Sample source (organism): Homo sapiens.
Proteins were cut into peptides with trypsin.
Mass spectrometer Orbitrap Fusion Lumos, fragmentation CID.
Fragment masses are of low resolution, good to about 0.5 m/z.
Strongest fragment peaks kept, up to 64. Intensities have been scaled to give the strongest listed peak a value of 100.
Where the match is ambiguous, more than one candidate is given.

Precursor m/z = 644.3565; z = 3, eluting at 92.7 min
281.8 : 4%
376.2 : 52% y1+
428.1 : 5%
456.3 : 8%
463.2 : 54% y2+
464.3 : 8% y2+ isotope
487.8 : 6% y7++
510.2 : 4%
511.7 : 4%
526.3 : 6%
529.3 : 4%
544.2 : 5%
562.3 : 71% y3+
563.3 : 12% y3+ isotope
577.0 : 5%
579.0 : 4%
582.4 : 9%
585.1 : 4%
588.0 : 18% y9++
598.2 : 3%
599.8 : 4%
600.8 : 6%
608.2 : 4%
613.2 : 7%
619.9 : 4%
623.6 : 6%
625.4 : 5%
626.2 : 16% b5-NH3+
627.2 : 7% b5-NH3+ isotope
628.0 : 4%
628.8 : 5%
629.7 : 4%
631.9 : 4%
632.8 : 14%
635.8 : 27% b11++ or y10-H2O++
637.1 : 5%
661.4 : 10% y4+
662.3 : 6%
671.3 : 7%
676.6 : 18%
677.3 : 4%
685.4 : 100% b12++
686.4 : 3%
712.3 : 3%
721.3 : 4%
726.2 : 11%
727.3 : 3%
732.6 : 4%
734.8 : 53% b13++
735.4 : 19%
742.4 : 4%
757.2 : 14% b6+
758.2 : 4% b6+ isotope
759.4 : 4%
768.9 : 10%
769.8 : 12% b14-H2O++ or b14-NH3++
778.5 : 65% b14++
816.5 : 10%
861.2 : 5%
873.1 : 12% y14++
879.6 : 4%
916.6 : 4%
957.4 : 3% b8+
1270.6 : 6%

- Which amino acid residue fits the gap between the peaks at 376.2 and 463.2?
  Taking the difference yields 87.0, in agreement with serine (S), residue mass 87.0.

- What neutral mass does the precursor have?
  1930.048 Da, calculated as (m/z − 1.00728) × 3.

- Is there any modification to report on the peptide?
  Yes, namely a TMT 6/10/11-plex tag on K15.

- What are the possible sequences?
  WTNQLNSLNQAVVSK(+229.16)
Certainty: very strong
Runners-up: none

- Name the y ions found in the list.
  y1, y2, y3, y4, y7, y9 and y14.

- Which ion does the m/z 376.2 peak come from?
  m/z 376.2 is identified as y1+, representing the last residue (K), charge 1+.